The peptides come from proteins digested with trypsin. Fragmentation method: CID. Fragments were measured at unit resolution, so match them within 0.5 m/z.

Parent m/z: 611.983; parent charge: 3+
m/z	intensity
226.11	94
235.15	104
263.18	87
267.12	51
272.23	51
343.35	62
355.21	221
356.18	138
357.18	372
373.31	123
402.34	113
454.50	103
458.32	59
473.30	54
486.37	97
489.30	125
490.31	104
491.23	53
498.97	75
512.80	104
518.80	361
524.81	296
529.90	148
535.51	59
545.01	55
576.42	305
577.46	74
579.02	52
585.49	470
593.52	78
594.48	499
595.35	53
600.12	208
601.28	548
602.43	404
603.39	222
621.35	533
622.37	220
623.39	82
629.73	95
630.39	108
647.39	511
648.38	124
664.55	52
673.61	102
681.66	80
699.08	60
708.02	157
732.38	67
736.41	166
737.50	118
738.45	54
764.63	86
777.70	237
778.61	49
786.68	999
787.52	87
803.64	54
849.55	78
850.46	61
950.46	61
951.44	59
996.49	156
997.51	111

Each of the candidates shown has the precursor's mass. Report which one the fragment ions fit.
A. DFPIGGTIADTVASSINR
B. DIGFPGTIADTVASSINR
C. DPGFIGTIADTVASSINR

A
Series b and y, matched ions: 11 for A, 7 for B and 6 for C.

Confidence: very high
Fragment annotation: 235.15 -> a2; 263.18 -> b2; 272.23 -> y2-17; 402.34 -> y3; 473.30 -> b4; 489.30 -> y4; 545.01 -> b11^2+; 576.42 -> y5; 577.46 -> y5 isotope; 585.49 -> b12-18^2+; 594.48 -> b12^2+; 629.73 -> b13^2+; 647.39 -> y6; 648.38 -> y6 isotope; 664.55 -> b14-18^2+; 673.61 -> b14^2+; 681.66 -> y14^2+; 708.02 -> b15-18^2+; 764.63 -> b16-18^2+; 786.68 -> y16^2+